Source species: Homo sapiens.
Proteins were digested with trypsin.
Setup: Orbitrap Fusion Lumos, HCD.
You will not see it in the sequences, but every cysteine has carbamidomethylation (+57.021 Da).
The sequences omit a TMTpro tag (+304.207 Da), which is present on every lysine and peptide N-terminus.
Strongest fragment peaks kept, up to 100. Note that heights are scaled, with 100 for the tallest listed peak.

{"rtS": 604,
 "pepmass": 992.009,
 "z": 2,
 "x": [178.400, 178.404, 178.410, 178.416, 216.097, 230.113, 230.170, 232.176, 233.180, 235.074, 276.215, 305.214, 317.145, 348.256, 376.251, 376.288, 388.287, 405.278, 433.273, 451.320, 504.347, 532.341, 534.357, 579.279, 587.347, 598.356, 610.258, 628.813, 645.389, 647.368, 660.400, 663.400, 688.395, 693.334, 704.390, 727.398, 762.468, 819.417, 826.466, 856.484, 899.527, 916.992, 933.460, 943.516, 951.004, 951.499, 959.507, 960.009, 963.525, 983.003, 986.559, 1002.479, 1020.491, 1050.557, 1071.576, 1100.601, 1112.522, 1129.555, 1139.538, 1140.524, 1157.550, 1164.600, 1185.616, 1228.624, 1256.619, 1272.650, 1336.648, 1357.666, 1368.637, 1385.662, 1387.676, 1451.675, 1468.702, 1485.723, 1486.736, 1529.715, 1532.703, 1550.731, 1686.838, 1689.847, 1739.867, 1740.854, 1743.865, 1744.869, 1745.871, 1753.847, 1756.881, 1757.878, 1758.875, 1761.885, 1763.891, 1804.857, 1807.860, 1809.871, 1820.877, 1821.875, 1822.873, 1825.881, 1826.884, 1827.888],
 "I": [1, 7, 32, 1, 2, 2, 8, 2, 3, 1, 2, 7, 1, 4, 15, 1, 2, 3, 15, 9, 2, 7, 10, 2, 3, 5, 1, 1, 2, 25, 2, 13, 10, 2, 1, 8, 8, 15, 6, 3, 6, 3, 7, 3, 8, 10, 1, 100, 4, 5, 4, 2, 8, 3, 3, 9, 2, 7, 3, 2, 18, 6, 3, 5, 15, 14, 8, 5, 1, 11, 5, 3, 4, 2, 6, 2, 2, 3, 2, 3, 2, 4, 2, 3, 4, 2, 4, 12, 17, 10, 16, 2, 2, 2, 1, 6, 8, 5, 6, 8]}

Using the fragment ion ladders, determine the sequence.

At charge 2+, a precursor m/z of 992.009 gives a neutral mass of 1982.003 Da.

y series read C-terminus first; origin at water plus a proton (19.018):
y1 451.320: +432.302 = K(+304.21)
y2 598.356: +147.036 = M(+15.99)
y3 727.398: +129.042 = E
y4 826.466: +99.068 = V
y5 963.525: +137.059 = H
y6 1050.557: +87.032 = S
y7 1164.600: +114.043 = N
y9 1336.648: +172.048 = a gap consistent with D + G
y10 1451.675: +115.027 = D
y11 1550.731: +99.056 = V
From the last y ion up to MH+: 432.28 = Q with the terminal +304.21

The b ions, taken from the N-terminus, build up from a proton (1.007):
b1 433.273: +432.266 = Q with the terminal +304.21
b2 532.341: +99.068 = V
b3 647.368: +115.027 = D
b4 704.390: +57.022 = G
b5 819.417: +115.027 = D
b6 933.460: +114.043 = N
b7 1020.491: +87.031 = S
b8 1157.550: +137.059 = H
b9 1256.619: +99.069 = V
b10 1385.662: +129.043 = E
b11 1532.703: +147.041 = M(+15.99)
MH+ - H2O - last b ion: 432.30 = K(+304.21)

The peptide matched here is QVDGDNSHVEM(ox)K; its mass is calculated as 1982.002 Da.

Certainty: very high, 99%
Labelled peaks: 960.009 -> prec-CH4SO^2+, 647.368 -> b3, 1157.550 -> b8, 433.273 -> b1, 1256.619 -> b9, 819.417 -> b5, 1272.650 -> y9-CH4SO, 663.400 -> y3-CH4SO, 1385.662 -> b10, 534.357 -> y2-CH4SO, 451.320 -> y1, 1100.601 -> y7-CH4SO, 1020.491 -> b7, 727.398 -> y3, 762.468 -> y4-CH4SO, 1336.648 -> y9, 532.341 -> b2, 1129.555 -> a8, 305.214 -> cleaved tag, 933.460 -> b6, 899.527 -> y5-CH4SO, 1164.600 -> y7, 1486.736 -> y11-CH4SO, 826.466 -> y4, 1228.624 -> a9, 1387.676 -> y10-CH4SO, 598.356 -> y2, 1357.666 -> a10, 983.003 -> prec-H2O^2+, 1468.702 -> b11-CH4SO, 963.525 -> y5, 986.559 -> y6-CH4SO, 1550.731 -> y11, 1451.675 -> y10, 1050.557 -> y6, 405.278 -> a1, 1139.538 -> b8-H2O, 693.334 -> b10^2+, 504.347 -> a2, 1532.703 -> b11, 579.279 -> b8^2+, 1002.479 -> b7-H2O, 1140.524 -> b8-NH3, 628.813 -> b9^2+, 704.390 -> b4, 1368.637 -> b10-NH3